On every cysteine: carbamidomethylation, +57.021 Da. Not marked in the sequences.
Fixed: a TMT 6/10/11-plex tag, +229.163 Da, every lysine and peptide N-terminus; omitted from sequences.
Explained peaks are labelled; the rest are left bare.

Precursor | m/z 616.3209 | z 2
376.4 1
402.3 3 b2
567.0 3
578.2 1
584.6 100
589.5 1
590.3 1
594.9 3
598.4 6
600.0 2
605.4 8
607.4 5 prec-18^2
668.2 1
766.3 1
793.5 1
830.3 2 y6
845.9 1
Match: GDFFM(+15.99)TLR (about even)

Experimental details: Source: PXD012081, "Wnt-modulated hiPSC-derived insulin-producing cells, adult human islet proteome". Sampled organism(s): Homo sapiens. Sample conditions: run type: fraction series; material: hiPSC-derived pancreatic endocrine cells and adult pancreatic islets (mixed in TMT pool); extract: basic pH reversed-phase peptide fraction. Proteins were proteolysed with trypsin. Instrument: Orbitrap Fusion (fragmentation by CID). The fragment scans are low resolution (about ±0.5 m/z).